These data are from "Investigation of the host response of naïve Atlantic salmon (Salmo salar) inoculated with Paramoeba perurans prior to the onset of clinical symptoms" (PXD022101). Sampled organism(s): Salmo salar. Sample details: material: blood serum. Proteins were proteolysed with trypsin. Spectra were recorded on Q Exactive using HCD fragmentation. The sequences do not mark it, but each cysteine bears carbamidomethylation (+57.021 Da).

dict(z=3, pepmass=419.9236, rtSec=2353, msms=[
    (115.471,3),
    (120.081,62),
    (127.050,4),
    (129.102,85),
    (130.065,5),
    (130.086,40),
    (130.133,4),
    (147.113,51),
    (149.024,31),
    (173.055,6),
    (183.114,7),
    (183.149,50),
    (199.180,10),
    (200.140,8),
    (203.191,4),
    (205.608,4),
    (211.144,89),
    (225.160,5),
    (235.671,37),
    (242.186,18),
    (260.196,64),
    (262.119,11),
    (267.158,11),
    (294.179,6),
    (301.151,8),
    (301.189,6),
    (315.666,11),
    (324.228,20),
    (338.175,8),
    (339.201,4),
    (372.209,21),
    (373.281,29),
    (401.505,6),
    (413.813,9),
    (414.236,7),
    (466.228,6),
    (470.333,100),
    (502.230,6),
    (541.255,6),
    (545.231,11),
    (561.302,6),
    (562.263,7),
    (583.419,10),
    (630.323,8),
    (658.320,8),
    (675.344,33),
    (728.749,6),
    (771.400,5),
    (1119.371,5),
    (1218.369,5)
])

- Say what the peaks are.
  - y1 +K, 147.11
- y2 +I, 260.20
- y3 +L, 373.28
- y4 +P, 470.33
- y4++, 235.67
- y5 +L, 583.42
- b2 +LK, 242.19
- b4 +GD, 414.24
- b5 +F, 561.30
- b6 +N, 675.34
- b6++, 338.18
- y1-H2O, 129.10
- y1-NH3, 130.09
- b2-NH3, 225.16
- b6-NH3, 658.32
- b7-NH3, 771.40
- internal GD, 173.06
- internal LP-CO, 183.15
- internal LP, 211.14
- internal FN, 262.12
- internal KGD, 301.15
- internal LPL, 324.23
- imm F, 120.08

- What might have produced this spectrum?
  1. LKGDFNLPLIK: 99%

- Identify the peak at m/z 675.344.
  The peak at m/z 675.344 is b6: the first 6 residues (LKGDFN), charge 1+.

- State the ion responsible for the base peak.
  That's y4 at m/z 470.333, in other words the last 4 residues (PLIK), charge 1+.

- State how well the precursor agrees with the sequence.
  The error is -0.2 ppm, given a calculated m/z of 419.9237.

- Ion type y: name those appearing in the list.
  y1, y2, y3, y4 and y5.